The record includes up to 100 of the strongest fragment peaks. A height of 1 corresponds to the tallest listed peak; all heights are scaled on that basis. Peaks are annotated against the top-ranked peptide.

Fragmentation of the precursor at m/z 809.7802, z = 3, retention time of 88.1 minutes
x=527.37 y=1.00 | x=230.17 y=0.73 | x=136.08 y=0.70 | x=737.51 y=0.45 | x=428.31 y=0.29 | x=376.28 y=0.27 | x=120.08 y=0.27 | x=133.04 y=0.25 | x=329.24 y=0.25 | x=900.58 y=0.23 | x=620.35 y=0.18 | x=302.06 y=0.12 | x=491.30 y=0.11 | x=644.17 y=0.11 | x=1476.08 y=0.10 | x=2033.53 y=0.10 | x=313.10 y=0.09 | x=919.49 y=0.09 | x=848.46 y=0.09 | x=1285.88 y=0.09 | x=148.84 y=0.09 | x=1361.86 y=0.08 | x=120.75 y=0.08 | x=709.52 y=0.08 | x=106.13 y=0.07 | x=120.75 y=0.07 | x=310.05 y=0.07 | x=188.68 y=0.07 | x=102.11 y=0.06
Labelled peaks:
120.08 F immonium
133.04 C(cam) immonium
136.08 Y immonium
230.17 intact tag
329.24 b1
376.28 y1
428.31 b2
491.30 y2
527.37 b3
620.35 y3
709.52 a5
737.51 b5
848.46 y5
900.58 b6
919.49 y6
Likeliest peptide: (tmt)-VVVPIYC(cam)TSFLAVEEDK(tmt)
Conf.: 0.99
Competing matches: n/a
Molecular formula: C106[13C]8H181N21[15N]2O32S
Theoretical neutral mass: 2426.3173 Da
Error: +0.6 ppm
Intensity explained: 81%
Bond coverage: 10 of 16
Precursor neutral mass: 2426.319 Da

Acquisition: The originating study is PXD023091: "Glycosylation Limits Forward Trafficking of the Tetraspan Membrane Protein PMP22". The sample was taken from Homo sapiens. Sample details: strain: HEK293; material: cell lysate; treatment: anti-myc co-immunoprecipitation (PMP22 bait); extract: anti-myc immunoprecipitate; method: TMT 6-plex, MudPIT LC-MS/MS. The peptides result from digestion with trypsin. Spectra were acquired by HCD fragmentation.